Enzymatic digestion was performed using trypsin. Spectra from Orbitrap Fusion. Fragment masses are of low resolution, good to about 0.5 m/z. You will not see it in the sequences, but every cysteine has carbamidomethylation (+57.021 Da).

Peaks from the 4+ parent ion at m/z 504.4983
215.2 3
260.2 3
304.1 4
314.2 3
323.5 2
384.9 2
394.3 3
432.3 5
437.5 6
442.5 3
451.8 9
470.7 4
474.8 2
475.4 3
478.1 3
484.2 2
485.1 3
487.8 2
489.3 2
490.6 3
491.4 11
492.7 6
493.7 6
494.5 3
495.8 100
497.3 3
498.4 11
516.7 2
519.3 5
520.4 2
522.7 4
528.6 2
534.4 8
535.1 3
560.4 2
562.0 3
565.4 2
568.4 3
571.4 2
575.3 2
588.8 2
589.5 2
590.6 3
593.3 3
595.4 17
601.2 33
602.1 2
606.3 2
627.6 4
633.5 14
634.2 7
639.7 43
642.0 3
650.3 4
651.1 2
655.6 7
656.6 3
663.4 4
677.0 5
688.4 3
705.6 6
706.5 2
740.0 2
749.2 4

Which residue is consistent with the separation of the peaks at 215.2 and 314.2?
The spacing of 99.0 matches valine (V), whose residue mass is 99.1.

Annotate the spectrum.
  639.7 y16+++
  601.2 y15+++
  595.4 y15-H2O+++ or y15-NH3+++
  633.5 y16-H2O+++
  491.4 y12+++
  451.8 b11+++
  534.4 y13+++
  432.3 y3
  519.3 y4
  304.1 y2
  215.2 b2
  314.2 b3
  606.3 y5
  520.4 y4 iso1

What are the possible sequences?
VDVTEKYKYPEGSSQER
ID confidence: 0.99

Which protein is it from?
protein-glutamine gamma-glutamyltransferase (TGM3, F6YMM5), residues 435 to 451.

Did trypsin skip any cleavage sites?
The peptide has 2, after K6 and K8.